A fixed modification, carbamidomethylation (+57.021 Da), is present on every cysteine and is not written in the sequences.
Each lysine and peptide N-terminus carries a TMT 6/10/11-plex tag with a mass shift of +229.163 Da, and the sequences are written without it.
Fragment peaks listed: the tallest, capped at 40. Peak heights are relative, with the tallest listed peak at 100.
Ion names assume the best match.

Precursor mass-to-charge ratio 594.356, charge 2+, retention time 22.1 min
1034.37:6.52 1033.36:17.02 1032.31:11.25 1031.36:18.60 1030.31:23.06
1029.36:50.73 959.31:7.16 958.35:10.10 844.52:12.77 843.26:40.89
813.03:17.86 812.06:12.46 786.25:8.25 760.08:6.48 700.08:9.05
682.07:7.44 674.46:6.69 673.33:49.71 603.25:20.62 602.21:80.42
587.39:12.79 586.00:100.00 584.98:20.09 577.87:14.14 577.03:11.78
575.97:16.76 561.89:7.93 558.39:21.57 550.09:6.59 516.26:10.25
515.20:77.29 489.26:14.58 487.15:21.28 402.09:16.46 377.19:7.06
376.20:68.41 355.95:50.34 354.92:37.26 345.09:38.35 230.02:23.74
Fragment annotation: 376.20 [y1 +K]; 602.21 [y3 +PE]; 673.33 [y4 +A]; 786.25 [y5 +L]; 843.26 [y6 +G]; 345.09 [b1 +D]; 402.09 [b2 +G]; 515.20 [b3 +L]; 487.15 [a3 or y2-18]; 377.19 [y1 iso1]; 516.26 [b3 iso1]; 603.25 [y3 iso1]; 674.46 [y4 iso1]
First choice: DGLAPEK
Confidence: very likely, 95%
Mods: only the fixed ones
Theoretical neutral mass: 1186.6963 Da
Bond coverage: 5 of 6
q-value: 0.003
Protein: Arginine/serine-rich coiled-coil protein 2 (RSRC2, Q7L4I2)
Location: 9-15
Protein's organism: Homo sapiens
Residues the ladder does not order: P5-E6

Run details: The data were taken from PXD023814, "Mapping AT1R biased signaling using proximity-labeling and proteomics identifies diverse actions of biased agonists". The sample was taken from Homo sapiens. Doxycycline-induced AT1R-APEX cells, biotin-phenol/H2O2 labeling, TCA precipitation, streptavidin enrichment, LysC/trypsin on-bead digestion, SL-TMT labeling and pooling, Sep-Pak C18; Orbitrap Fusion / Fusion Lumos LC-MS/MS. Sample conditions: material: cells (streptavidin-enriched proximity-labeled proteins); genotype: doxycycline-inducible AT1R-APEX overexpression; extract: biotin-streptavidin enrichment; method: TMT multiplexed labeling, Orbitrap. The protease used was trypsin. The fragmentation method was CID. Fragment masses are of low resolution, good to about 0.5 m/z.